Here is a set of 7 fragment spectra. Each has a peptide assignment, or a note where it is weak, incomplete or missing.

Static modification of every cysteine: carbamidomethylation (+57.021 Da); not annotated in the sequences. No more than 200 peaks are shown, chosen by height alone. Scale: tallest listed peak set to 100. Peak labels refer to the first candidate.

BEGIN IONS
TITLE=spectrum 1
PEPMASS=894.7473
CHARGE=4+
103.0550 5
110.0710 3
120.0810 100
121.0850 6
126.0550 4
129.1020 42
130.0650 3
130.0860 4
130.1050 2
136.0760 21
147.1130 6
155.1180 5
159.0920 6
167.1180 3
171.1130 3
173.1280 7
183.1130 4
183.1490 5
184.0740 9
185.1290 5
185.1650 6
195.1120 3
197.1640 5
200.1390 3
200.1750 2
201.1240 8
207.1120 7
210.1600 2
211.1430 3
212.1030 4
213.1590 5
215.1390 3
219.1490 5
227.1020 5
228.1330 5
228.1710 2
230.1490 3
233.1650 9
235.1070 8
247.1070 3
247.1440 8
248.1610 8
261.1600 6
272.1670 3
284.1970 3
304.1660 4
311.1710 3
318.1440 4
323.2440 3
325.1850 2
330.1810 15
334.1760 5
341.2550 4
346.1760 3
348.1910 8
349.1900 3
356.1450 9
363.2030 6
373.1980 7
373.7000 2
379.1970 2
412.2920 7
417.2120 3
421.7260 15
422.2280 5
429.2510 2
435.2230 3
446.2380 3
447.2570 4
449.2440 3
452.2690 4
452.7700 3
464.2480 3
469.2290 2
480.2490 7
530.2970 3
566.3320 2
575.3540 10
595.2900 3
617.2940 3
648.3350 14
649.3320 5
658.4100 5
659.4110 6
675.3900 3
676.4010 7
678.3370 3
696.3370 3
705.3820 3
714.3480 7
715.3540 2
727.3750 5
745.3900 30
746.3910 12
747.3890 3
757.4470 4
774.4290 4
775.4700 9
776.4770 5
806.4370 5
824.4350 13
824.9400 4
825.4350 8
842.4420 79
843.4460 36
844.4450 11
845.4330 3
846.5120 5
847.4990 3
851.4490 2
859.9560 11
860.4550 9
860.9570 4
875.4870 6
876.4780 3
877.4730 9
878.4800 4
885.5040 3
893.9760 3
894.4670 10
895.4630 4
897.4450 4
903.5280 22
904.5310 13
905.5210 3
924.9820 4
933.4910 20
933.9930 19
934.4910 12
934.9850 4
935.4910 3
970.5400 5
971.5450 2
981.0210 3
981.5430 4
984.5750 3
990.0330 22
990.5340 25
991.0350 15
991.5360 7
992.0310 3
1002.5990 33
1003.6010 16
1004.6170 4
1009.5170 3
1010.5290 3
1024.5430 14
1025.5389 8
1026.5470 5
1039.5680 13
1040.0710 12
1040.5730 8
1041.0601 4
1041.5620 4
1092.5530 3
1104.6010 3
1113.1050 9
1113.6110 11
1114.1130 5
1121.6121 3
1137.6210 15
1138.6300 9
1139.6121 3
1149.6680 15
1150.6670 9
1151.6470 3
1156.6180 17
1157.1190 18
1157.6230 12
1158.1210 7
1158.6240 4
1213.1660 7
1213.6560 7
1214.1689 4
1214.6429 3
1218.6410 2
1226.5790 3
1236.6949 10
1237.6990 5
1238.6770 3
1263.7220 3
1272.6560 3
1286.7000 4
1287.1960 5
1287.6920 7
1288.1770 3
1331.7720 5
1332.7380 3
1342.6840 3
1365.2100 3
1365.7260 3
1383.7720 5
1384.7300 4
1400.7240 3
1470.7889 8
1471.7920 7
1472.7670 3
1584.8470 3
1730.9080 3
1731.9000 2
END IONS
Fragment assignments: 120.0810 Imm-F; 121.0850 Imm-F+i; 129.1020 y1-H2O; 130.0860 y1-NH3; 130.1050 y1-H2O+i; 136.0760 Imm-Y; 147.1130 y1; 167.1180 int PP-CO; 171.1130 int VA; 173.1280 int TV-CO; 183.1130 int TV-H2O; 185.1290 int LA; 185.1650 int VL-CO; 195.1120 int PP; 200.1390 int AK; 200.1750 a2; 201.1240 int TV; 207.1120 int AY-CO; 210.1600 b2-H2O; 211.1430 b2-NH3; 213.1590 int VL; 219.1490 int VF-CO; 228.1330 int VAG; 228.1710 b2; 230.1490 y2-H2O; 233.1650 int FL-CO; 235.1070 int AY; 247.1440 int VF; 248.1610 y2; 261.1600 int FL; 284.1970 int VLA; 304.1660 int GVF; 323.2440 b3-H2O; 334.1760 int SFV; 341.2550 b3; 348.1910 int LAY; 363.2030 int PPPA; 373.1980 y7^2; 373.7000 y7^2+i; 379.1970 y3; 412.2920 b4; 421.7260 y8^2; 422.2280 y8^2+i; 435.2230 int AYTV; 447.2570 int VLAY; 452.2690 b9^2; 452.7700 b9^2+i; 464.2480 int PPPAT; 480.2490 y4; 566.3320 b11-H2O^2; 575.3540 b5; 595.2900 int PPPATM; 648.3350 y6; 675.3900 b13^2; 676.4010 b6; 727.3750 y7-H2O; 745.3900 y7; 746.3910 y7+i; 747.3890 y7+2i; 775.4700 b7; 776.4770 b7+i; 824.4350 y15^2; 824.9400 y15^2+i; 825.4350 y15^2+2i; 842.4420 y8; 843.4460 y8+i; 844.4450 y8+2i; 846.5120 b8; 851.4490 y16-NH3^2; 859.9560 y16^2; 860.4550 y16^2+i; 860.9570 y16^2+2i; 903.5280 b9; 904.5310 b9+i; 924.9820 y17-NH3^2; 933.4910 y17^2; 933.9930 y17^2+i; 934.4910 y17^2+2i; 934.9850 y17^2+3i; 970.5400 y9; 971.5450 y9+i; 981.0210 y18-H2O^2; 990.0330 y18^2; 990.5340 y18^2+i; 991.0350 y18^2+2i; 991.5360 y18^2+3i; 1002.5990 b10; 1003.6010 b10+i; 1024.5430 y10-NH3; 1025.5389 y10-NH3+i; 1026.5470 y10-NH3+2i; 1039.5680 y19^2; 1040.0710 y19^2+i; 1040.5730 y19^2+2i; 1104.6010 y20-NH3^2; 1113.1050 y20^2; 1113.6110 y20^2+i; 1114.1130 y20^2+2i; 1149.6680 b11; 1150.6670 b11+i; 1156.6180 y21^2; 1157.1190 y21^2+i; 1157.6230 y21^2+2i; 1158.1210 y21^2+3i; 1213.1660 y22^2; 1286.7000 y23^2; 1287.1960 y23^2+i; 1287.6920 y23^2+2i; 1331.7720 b13-H2O
Putative peptide: KVLAYTVAGVFLSFVIFATMRAFAKPPPATMTK via the M+2 peak
Match confidence: 0.99

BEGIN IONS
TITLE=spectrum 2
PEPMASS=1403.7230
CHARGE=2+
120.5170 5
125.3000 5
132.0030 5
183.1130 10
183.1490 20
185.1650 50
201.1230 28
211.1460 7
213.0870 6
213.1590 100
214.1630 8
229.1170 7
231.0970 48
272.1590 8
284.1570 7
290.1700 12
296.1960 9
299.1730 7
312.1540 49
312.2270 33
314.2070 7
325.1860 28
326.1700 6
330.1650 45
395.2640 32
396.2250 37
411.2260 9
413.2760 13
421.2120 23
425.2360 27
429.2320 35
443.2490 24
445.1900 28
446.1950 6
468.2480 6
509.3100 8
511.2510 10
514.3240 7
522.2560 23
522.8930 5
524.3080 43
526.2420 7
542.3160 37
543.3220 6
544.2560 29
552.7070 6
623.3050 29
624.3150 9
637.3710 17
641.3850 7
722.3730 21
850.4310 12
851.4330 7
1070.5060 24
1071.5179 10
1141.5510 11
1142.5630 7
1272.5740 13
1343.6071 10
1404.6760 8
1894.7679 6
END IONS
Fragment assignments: 183.1130 int VT-H2O; 185.1650 a2; 201.1230 int VT; 213.0870 int DP; 213.1590 b2; 214.1630 b2+i; 229.1170 int EV; 231.0970 int TE; 272.1590 y2-H2O; 290.1700 y2; 296.1960 int IVT-H2O; 299.1730 int INA; 312.1540 int VDP; 312.2270 b3; 314.2070 int IVT; 325.1860 int PIN; 326.1700 int DPI; 330.1650 int VTE; 395.2640 b4-H2O; 396.2250 int PINA; 413.2760 b4; 421.2120 y3; 425.2360 int VDPI; 429.2320 int VTEV; 443.2490 int IVTE; 445.1900 int TEVD; 446.1950 int TEVD+i; 509.3100 int PINAL; 514.3240 a5; 522.2560 y4; 524.3080 b5-H2O; 542.3160 b5; 543.3220 b5+i; 623.3050 y5; 641.3850 b6; 722.3730 y6; 850.4310 y7; 851.4330 y7+i; 1070.5060 y9; 1071.5179 y9+i; 1141.5510 y10; 1142.5630 y10+i
Putative peptide: VIVTEVDPINALQAAMAGYQVTTME[+14.0157]K
Match confidence: 0.90

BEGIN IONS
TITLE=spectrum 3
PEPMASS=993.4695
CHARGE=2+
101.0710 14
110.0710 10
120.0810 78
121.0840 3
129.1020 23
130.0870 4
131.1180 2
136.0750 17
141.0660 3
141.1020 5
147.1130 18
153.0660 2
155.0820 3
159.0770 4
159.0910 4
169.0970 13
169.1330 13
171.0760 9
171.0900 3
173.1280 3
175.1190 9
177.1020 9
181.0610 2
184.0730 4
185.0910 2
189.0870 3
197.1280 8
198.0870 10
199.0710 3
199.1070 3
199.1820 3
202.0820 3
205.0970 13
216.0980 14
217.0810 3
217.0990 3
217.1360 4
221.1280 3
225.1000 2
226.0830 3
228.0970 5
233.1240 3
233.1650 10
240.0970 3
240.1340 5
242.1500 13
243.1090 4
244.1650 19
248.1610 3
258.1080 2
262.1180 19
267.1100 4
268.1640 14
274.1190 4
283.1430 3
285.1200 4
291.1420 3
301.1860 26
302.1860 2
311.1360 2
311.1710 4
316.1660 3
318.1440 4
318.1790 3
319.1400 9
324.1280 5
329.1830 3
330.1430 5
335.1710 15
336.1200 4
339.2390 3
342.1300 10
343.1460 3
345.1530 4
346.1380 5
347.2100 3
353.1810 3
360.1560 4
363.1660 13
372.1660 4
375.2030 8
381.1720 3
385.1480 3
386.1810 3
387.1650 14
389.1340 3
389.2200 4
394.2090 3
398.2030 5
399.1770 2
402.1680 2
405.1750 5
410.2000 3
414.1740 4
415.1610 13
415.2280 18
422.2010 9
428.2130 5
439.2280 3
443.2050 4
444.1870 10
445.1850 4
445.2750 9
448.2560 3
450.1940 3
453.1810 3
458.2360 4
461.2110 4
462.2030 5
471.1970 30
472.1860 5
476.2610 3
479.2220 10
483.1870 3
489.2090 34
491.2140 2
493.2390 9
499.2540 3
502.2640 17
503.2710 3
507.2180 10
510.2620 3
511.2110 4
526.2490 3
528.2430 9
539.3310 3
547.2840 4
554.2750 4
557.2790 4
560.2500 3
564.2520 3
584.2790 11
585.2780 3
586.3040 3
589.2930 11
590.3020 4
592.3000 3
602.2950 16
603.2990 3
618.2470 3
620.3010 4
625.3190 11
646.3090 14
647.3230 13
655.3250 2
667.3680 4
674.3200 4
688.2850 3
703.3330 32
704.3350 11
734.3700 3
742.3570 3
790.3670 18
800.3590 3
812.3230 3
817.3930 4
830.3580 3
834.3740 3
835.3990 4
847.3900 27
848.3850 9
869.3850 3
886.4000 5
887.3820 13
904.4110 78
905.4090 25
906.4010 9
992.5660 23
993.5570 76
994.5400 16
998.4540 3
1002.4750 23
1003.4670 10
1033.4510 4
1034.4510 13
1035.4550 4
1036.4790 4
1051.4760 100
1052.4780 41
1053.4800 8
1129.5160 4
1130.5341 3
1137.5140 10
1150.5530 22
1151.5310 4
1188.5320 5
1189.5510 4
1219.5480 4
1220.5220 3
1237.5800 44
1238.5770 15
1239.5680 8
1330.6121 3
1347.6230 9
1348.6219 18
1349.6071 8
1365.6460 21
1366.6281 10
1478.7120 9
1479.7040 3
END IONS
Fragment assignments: 101.0710 Imm-Q; 120.0810 Imm-F; 121.0840 Imm-F+i; 129.1020 y1-H2O; 130.0870 y1-NH3; 141.0660 int TG-H2O; 147.1130 y1; 155.0820 int GP; 159.0770 int TG; 171.0760 int ST-H2O; 177.1020 int GF-CO; 184.0730 int SN-H2O; 189.0870 int ST; 198.0870 int QS-H2O; 202.0820 int SN; 205.0970 int GF; 216.0980 int QS; 217.0990 int QS+i; 228.0970 b3-H2O; 242.1500 int IQ; 244.1650 y2; 262.1180 int GGF; 285.1200 b4-H2O; 301.1860 y3; 302.1860 y3+i; 311.1710 int IQS-H2O; 318.1790 int GFI; 329.1830 int IQS; 346.1380 int GSSN; 360.1560 b5; 363.1660 int TGGF; 375.2030 int GGFI; 389.2200 int FIQ; 398.2030 y4-NH3; 415.2280 y4; 444.1870 y11-NH3^2; 479.2220 a6; 489.2090 b6-H2O; 502.2640 y5; 503.2710 y5+i; 507.2180 b6; 526.2490 y12^2; 589.2930 y6; 590.3020 y6+i; 602.2950 b7-H2O; 603.2990 b7-H2O+i; 620.3010 b7; 646.3090 y7; 674.3200 y15-H2O^2; 703.3330 y8; 704.3350 y8+i; 790.3670 y9; 817.3930 b9-H2O; 830.3580 y10-NH3; 835.3990 b9; 847.3900 y10; 886.4000 y11-H2O; 887.3820 y11-NH3; 904.4110 y11; 905.4090 y11+i; 1033.4510 y12-H2O; 1034.4510 y12-NH3; 1035.4550 y12-NH3+i; 1051.4760 y12; 1052.4780 y12+i; 1053.4800 y12+2i; 1150.5530 y13; 1219.5480 y14-H2O; 1237.5800 y14; 1238.5770 y14+i; 1347.6230 y15-H2O; 1348.6219 y15-NH3; 1365.6460 y15; 1478.7120 y16; 1479.7040 y16+i
Putative peptide: GSTGGFIQSVFGGSGGSSNGPK via the M+1 peak
Match confidence: 0.99

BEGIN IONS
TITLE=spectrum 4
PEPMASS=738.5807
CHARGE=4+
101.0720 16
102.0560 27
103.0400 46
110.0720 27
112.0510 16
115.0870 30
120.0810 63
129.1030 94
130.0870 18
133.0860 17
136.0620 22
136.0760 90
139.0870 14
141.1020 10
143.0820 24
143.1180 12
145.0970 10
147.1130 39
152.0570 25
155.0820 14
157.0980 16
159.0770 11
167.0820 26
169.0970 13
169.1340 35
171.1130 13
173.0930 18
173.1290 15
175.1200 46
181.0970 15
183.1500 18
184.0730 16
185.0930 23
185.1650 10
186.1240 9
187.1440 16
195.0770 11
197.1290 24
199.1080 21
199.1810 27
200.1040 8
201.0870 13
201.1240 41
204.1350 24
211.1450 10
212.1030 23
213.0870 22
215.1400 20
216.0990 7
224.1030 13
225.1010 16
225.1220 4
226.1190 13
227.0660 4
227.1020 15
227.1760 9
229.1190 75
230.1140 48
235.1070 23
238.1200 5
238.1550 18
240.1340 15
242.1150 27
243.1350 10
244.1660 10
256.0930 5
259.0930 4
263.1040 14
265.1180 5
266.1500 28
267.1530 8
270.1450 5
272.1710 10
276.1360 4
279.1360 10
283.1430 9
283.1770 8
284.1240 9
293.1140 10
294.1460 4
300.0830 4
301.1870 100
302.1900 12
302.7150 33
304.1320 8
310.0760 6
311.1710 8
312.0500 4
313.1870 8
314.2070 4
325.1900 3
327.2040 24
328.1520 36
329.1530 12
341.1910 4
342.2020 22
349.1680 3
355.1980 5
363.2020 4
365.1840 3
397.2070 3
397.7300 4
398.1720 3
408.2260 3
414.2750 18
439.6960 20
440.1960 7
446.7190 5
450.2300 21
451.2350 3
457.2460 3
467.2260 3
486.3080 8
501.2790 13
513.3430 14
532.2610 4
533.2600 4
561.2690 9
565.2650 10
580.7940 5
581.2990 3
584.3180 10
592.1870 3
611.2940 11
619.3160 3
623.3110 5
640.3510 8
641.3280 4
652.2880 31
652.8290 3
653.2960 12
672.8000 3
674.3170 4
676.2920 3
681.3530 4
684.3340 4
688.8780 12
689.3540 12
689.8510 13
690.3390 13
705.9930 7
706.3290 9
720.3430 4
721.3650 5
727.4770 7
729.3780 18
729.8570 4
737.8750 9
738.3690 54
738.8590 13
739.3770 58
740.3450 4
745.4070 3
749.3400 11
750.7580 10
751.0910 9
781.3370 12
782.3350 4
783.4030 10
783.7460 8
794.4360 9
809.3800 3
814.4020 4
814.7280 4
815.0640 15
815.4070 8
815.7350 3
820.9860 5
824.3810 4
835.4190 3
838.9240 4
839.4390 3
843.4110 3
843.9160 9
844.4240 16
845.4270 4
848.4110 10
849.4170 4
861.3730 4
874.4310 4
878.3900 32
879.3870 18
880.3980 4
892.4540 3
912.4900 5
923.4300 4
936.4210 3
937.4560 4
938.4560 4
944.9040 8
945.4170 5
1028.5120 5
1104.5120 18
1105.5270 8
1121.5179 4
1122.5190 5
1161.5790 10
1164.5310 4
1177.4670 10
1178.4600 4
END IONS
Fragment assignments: 102.0560 Imm-E; 110.0720 Imm-H; 115.0870 a2; 129.1030 y1-H2O; 130.0870 y1-NH3; 143.0820 b2; 147.1130 y1; 186.1240 y2-H2O; 204.1350 y2; 212.1030 b3-H2O; 230.1140 b3; 283.1770 y3-H2O; 301.1870 y3; 302.1900 y3+i; 414.2750 y4; 457.2460 b5; 513.3430 y5; 676.2920 b13-H3PO4^2; 727.4770 y7; 892.4540 y18-H3PO4^2; 936.4210 y26^3
Putative peptide: AASNIEDHDDS[+79.9663]LTAEGNSDAETIVLPGK via the M+2 peak
Match confidence: 0.50
Competing matches: AASNIEDHDDSLTAEGNS[+79.9663]DAETIVLPGK via the M+2 peak [0.10]; AASNIEDHDDSLTAEGNSDAET[+79.9663]IVLPGK via the M+2 peak [0.10]; AASNIEDHDDSLT[+79.9663]AEGNSDAETIVLPGK via the M+2 peak [0.10]
Same sequence; the site is what is uncertain.

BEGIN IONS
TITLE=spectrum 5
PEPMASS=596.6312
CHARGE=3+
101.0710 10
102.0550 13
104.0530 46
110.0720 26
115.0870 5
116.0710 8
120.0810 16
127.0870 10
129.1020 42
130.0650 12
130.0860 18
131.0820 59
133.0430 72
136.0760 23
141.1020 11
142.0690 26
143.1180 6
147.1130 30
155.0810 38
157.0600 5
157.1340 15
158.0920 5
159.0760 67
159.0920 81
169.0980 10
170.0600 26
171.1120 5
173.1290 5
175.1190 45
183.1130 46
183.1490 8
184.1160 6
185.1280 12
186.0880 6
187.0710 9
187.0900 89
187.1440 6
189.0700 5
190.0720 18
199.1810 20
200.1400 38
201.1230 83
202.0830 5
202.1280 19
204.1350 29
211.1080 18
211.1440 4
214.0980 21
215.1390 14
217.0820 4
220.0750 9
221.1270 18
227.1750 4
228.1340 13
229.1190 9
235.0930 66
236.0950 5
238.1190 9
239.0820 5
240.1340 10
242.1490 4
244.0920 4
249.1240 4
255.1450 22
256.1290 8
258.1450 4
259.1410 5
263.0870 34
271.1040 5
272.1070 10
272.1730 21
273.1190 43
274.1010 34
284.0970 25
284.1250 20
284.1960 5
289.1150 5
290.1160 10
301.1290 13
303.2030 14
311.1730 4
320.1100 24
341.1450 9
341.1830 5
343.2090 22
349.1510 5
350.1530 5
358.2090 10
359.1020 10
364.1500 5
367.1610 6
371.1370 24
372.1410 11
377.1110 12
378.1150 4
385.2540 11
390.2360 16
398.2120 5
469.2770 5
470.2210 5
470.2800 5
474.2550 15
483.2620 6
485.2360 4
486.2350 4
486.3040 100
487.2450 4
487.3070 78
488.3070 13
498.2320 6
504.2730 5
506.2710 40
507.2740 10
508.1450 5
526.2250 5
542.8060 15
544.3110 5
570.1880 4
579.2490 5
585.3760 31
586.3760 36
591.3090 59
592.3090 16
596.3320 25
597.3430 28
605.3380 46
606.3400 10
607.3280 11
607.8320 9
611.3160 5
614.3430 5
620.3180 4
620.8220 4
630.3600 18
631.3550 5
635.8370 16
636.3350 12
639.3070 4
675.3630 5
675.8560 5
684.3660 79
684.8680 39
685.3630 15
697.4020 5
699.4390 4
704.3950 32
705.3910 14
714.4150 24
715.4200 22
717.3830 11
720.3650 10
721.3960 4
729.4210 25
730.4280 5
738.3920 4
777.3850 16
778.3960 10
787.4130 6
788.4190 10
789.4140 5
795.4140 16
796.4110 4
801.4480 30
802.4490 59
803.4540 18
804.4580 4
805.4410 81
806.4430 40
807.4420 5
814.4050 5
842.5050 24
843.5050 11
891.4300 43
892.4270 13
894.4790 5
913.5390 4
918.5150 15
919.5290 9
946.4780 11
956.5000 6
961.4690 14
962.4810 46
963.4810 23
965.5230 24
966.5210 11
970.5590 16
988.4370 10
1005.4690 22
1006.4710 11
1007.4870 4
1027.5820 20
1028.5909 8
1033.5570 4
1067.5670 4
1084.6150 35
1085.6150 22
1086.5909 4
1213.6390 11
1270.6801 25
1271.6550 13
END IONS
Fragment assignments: 102.0550 Imm-E; 104.0530 Imm-M; 129.1020 y1-H2O; 130.0650 y2-NH3^2; 130.0860 y1-NH3; 147.1130 y1; 229.1190 y4-NH3^2; 235.0930 a2; 236.0950 a2+i; 258.1450 y2-H2O; 263.0870 b2; 320.1100 b3; 474.2550 y4; 542.8060 y11^2; 607.3280 y12^2; 607.8320 y12^2+i; 630.3600 y5; 635.8370 y13^2; 636.3350 y13^2+i; 675.3630 y14-H2O^2; 675.8560 y14-NH3^2; 684.3660 y14^2; 684.8680 y14^2+i; 729.4210 y6; 730.4280 y6+i; 842.5050 y7; 843.5050 y7+i; 913.5390 y8; 970.5590 y9; 1027.5820 y10; 1028.5909 y10+i; 1067.5670 y11-NH3; 1084.6150 y11; 1085.6150 y11+i; 1213.6390 y12; 1270.6801 y13
Putative peptide: MMGTPGEGGGAIVRPTEK
Match confidence: 0.99

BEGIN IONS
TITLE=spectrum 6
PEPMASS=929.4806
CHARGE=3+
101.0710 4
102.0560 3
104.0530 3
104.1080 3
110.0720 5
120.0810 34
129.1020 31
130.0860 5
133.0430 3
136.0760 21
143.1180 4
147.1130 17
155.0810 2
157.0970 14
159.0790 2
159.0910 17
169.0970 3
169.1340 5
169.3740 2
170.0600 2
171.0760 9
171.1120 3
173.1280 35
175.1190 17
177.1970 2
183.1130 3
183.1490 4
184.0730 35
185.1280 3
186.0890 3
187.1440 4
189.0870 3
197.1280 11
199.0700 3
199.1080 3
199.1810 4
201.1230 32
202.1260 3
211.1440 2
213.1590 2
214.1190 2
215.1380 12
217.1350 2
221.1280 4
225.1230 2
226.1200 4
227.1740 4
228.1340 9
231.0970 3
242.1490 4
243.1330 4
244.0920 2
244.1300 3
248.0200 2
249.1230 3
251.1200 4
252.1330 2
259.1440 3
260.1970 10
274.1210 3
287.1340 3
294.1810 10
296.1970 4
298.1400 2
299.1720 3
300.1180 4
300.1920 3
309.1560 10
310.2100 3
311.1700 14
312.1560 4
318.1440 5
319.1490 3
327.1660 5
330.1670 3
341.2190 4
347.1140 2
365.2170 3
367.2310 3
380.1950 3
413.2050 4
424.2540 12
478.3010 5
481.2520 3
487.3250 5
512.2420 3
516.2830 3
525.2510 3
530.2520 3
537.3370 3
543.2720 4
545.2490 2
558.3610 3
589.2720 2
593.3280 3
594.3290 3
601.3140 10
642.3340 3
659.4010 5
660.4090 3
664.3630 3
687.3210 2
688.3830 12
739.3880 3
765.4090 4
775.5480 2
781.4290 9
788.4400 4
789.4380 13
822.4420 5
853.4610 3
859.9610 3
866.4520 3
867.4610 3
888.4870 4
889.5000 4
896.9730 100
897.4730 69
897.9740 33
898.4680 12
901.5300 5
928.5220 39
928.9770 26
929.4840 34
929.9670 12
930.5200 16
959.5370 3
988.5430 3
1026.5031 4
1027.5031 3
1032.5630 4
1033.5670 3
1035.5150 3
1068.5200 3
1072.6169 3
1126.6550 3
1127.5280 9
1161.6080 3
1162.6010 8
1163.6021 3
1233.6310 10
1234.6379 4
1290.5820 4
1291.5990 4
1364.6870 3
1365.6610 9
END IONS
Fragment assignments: 120.0810 Imm-F; 129.1020 y1-H2O; 130.0860 y1-NH3; 133.0430 Imm-C(cam); 136.0760 Imm-Y; 147.1130 y1; 173.1280 a2; 183.1130 y3^2; 201.1230 b2; 202.1260 b2+i; 294.1810 y2; 300.1920 b3; 312.1560 int DPV; 330.1670 int TLD; 365.2170 y3; 413.2050 int VTDP; 478.3010 y4; 593.3280 y5; 594.3290 y5+i; 664.3630 y6; 765.4090 y7; 866.4520 y8; 867.4610 y8+i; 1026.5031 y9; 1027.5031 y9+i; 1127.5280 y10; 1290.5820 y11
Putative peptide: TVVTDPVN[+0.9840]ILTLDLYTCTTADLAFK via the M+1 peak
Match confidence: 0.60
Competing matches: TVVTDPVNILTLDLYTCTTADLAFK via the M+2 peak [0.25]
The extra dalton could be deamidation or an isotope peak.

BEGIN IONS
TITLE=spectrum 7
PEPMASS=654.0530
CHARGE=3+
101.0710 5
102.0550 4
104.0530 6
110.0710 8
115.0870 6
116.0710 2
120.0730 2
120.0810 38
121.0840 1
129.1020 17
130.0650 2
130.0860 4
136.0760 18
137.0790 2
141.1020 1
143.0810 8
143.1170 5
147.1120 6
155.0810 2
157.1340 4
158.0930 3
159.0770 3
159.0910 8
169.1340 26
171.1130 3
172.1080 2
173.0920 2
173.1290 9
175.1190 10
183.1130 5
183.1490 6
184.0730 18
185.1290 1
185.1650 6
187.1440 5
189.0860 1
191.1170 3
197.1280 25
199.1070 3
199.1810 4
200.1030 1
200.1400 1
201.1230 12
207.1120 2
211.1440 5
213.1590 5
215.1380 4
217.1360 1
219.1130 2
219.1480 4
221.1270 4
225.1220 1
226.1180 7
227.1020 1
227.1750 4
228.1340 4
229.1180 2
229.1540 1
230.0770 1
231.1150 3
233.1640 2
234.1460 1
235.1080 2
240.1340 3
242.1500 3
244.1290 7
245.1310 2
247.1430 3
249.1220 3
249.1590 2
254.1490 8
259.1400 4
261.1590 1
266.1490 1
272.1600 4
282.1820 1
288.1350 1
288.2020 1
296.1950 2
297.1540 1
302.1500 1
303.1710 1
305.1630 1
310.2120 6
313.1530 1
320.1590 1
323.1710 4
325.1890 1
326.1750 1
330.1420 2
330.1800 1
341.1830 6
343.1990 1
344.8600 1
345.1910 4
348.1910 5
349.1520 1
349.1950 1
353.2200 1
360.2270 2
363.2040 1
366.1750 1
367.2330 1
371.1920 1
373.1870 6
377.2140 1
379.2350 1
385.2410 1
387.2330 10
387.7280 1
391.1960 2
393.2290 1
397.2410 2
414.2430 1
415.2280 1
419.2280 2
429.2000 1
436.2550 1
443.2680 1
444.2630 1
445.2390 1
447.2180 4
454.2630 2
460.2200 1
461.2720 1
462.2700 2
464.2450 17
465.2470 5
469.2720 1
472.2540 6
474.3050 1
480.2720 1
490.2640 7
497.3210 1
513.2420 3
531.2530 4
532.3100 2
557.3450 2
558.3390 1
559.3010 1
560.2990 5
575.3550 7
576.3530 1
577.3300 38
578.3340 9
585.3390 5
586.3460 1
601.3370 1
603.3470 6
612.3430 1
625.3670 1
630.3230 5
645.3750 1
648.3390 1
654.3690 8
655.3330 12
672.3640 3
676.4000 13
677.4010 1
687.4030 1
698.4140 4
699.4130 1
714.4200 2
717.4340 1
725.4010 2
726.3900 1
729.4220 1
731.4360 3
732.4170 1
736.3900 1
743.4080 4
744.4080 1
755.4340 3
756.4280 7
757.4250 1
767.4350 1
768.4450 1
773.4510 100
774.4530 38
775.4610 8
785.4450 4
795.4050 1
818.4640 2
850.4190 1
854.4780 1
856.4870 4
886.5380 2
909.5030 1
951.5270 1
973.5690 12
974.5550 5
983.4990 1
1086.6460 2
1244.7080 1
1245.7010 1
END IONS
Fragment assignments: 115.0870 a2; 120.0810 Imm-F; 121.0840 Imm-F+i; 143.0810 b2; 155.0810 int AT-H2O; 157.1340 int AL-CO; 159.0770 int SA; 169.1340 int PV-CO; 172.1080 y1-NH3; 173.0920 int AT; 173.1290 int LS-CO; 183.1130 int LS-H2O; 183.1490 int IP-CO; 185.1290 int AL; 185.1650 int VI-CO; 189.0860 int ST; 197.1280 int PV; 199.1810 int IL-CO; 201.1230 int LS; 211.1440 int IP; 213.1590 int VI; 219.1480 int FV-CO; 221.1270 int TF-CO; 226.1180 b3-H2O; 227.1750 int IL; 231.1150 int TF-H2O; 244.1290 b3; 245.1310 b3+i; 247.1430 int FV; 249.1220 int TF; 254.1490 int LSA-H2O; 259.1400 y2-NH3; 272.1600 int LSA; 302.1500 int ATF-H2O; 310.2120 int IPV; 320.1590 int ATF; 330.1800 int TFV-H2O; 348.1910 int TFV; 349.1950 int TFV+i; 360.2270 int FVI; 363.2040 a4; 373.1870 b4-H2O; 377.2140 y3; 385.2410 int ILSA; 387.2330 y7^2; 391.1960 b4; 397.2410 int SIPV; 419.2280 int ATFV; 447.2180 y4-NH3; 461.2720 int TFVI; 462.2700 a5; 464.2450 y4; 465.2470 y4+i; 472.2540 b5-H2O; 490.2640 b5; 560.2990 y5-NH3; 575.3550 a6; 576.3530 a6+i; 577.3300 y5; 578.3340 y5+i; 585.3390 b6-H2O; 586.3460 b6-H2O+i; 603.3470 b6; 676.4000 y6; 677.4010 y6+i; 698.4140 b7-H2O; 699.4130 b7-H2O+i; 755.4340 y7-H2O; 756.4280 y7-NH3; 757.4250 y7-NH3+i; 773.4510 y7; 774.4530 y7+i; 775.4610 y7+2i; 785.4450 b8-H2O; 856.4870 b9-H2O; 886.5380 y8; 973.5690 y9; 1086.6460 y10; 1244.7080 y12; 1245.7010 y12+i
Putative peptide: AATFVILSALSIPVISTSR[+14.0157]
Match confidence: 0.65

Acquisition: Sample source (organism): Neurospora crassa. The proteins were cleaved with trypsin. MS used: Q Exactive.